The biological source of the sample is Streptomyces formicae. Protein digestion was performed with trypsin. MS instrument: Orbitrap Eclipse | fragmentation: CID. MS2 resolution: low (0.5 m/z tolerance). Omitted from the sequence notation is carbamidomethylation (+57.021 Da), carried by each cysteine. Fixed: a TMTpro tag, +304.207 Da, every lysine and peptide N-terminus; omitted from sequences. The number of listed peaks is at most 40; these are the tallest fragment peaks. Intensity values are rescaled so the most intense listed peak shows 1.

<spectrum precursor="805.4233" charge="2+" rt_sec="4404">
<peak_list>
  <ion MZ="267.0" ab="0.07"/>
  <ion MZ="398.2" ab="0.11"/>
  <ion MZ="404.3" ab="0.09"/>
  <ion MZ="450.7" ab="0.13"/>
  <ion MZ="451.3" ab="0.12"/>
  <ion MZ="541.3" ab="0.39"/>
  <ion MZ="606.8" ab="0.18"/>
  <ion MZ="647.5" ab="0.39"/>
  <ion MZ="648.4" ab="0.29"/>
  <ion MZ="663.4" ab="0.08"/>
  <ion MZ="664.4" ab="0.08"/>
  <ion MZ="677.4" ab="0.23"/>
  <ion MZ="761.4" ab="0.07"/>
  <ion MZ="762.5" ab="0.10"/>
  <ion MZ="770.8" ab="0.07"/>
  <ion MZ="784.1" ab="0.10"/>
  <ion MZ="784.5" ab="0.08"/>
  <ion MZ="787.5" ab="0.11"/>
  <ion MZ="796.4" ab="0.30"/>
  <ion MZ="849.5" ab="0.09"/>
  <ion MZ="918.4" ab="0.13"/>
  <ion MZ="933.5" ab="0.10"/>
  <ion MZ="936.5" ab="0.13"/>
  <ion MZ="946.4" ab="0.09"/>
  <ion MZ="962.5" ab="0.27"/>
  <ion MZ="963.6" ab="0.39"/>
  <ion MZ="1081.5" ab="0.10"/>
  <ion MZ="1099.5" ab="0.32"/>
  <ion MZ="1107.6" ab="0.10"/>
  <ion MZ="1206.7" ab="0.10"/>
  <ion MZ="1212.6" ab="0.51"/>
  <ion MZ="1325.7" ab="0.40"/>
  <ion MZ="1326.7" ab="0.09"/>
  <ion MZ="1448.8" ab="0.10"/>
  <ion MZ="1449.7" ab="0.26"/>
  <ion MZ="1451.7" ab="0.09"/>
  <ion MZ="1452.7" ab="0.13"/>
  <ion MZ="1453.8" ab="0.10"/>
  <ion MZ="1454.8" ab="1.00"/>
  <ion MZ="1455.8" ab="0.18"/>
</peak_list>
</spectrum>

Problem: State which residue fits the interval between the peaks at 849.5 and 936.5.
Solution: gap=87.0; residue=serine (S); residue mass=87.0

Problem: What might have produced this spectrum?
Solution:
1. TVGDATSYILEH [98%]

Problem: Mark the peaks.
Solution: 1454.8 -> b11 | 1212.6 -> b9 | 1325.7 -> b10 | 1099.5 -> b8 | 796.4 -> prec-H2O^2 | 677.4 -> b4 | 1455.8 -> b11 isotope | 936.5 -> b7 | 918.4 -> b7-H2O | 398.2 -> y3 | 1081.5 -> b8-H2O | 933.5 -> y8 | 849.5 -> b6 | 1326.7 -> b10 isotope | 761.4 -> y6 | 267.0 -> y2-H2O